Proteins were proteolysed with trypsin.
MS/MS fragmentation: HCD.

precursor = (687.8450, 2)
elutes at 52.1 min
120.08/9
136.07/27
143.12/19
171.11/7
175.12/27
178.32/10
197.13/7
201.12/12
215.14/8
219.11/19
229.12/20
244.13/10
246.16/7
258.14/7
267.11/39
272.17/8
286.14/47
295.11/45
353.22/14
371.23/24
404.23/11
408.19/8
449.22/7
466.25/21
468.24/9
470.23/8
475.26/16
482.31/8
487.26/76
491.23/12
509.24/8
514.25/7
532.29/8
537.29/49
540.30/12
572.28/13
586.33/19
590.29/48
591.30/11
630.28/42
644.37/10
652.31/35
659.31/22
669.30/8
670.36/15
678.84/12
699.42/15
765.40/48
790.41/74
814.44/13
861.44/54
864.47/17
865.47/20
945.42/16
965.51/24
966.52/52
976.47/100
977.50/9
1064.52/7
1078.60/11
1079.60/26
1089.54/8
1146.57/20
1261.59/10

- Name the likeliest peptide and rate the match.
  1. LDGLDATVDAAASR	confident, 99%

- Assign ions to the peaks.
  y1 (175.12) | a2 (201.12) | b2 (229.12) | a3 (258.14) | b3 (286.14) | y4 (404.23) | y5 (475.26) | b5 (514.25) | y6-H2O (572.28) | y6 (590.29) | prec-H2O 2+ (678.84) | y8 (790.41) | y9 (861.44) | y10 (976.47) | y11 (1089.54) | y12 (1146.57) | y13 (1261.59)

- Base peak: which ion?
  The ion y10 gives the peak at m/z 976.47; it corresponds to the last 10 residues (DATVDAAASR), charge 1+.